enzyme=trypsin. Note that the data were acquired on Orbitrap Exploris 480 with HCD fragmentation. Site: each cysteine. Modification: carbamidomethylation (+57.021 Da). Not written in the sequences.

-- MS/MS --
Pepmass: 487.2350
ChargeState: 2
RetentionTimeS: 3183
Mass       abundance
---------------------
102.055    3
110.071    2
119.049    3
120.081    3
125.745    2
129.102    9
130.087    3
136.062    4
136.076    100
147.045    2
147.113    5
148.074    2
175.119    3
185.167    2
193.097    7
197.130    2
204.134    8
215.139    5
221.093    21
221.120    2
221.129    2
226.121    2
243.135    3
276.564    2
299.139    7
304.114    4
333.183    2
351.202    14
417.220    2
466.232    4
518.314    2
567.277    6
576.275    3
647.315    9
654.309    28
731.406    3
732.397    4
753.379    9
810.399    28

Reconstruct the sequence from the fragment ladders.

Precursor at m/z 487.2350 and 2+, hence neutral mass 972.455 Da.

y ladder, read from the C-terminal end, beginning with water plus a proton (19.018):
y1 147.113: +128.095 = K
y2 204.134: +57.021 = G
y3 351.202: +147.068 = F
y4 466.232: +115.030 = D
y5 567.277: +101.045 = T
y6 654.309: +87.032 = S
y7 753.379: +99.070 = V
y8 810.399: +57.020 = G
Gap from the last y ion to MH+: 163.06 = Y

Match: YGVSTDFGK, calculated mass 972.455 Da.

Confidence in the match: secure
Ions assigned:
120.081 → immonium F
129.102 → y1-H2O
130.087 → y1-NH3
136.076 → immonium Y
147.113 → y1
193.097 → a2
204.134 → y2
221.093 → b2
304.114 → internal-STD
351.202 → y3
466.232 → y4
567.277 → y5
654.309 → y6
753.379 → y7
810.399 → y8